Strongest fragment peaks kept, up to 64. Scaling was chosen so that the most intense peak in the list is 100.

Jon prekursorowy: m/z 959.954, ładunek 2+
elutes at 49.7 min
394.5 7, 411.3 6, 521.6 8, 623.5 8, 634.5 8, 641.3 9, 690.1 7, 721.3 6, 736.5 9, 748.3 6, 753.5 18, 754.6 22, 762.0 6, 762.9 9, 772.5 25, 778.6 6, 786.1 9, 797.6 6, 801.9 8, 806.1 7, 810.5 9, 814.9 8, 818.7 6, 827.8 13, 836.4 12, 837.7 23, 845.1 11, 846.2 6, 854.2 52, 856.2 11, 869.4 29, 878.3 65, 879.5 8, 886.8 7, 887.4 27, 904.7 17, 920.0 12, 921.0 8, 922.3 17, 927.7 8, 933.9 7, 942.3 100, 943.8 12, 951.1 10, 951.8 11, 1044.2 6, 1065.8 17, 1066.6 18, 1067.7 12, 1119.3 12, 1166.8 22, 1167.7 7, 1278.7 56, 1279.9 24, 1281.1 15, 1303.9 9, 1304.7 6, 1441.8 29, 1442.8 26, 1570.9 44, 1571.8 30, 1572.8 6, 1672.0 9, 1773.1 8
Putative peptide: LVSGMQHPGSAGGVYETTQ [very strong]
Modified residues: none; Formula: C81H127N23O29S; Calculated monoisotopic mass: 1917.8891 Da; Taxon: Homo sapiens; Order not shown by the fragments: L1-V2, G4-Q6, P8-G12, G13-V14
Interpreted peaks:
* 623.5 = y5-H2O
* 641.3 = y5
* 736.5 = b7-NH3
* 753.5 = b7
* 786.1 = b16²⁺
* 797.6 = y7
* 810.5 = y16²⁺
* 836.4 = y8-H2O
* 845.1 = y17-H2O²⁺
* 854.2 = y17²⁺
* 951.1 = precursor-H2O²⁺
* 1166.8 = y12
* 1167.7 = y12 isotope
* 1278.7 = b14
* 1279.9 = b14 isotope
* 1303.9 = y13
* 1304.7 = y13 isotope
* 1441.8 = b15
* 1442.8 = b15 isotope
* 1570.9 = b16
* 1571.8 = b16 isotope
* 1773.1 = b18

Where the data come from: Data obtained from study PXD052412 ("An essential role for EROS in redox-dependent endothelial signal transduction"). Species: Homo sapiens. Recorded for this sample: strain: HUVEC; material: cells. Protein digestion was performed with trypsin. Run on LTQ Orbitrap Elite, fragmented with CID. MS2 resolution: low (0.5 m/z tolerance).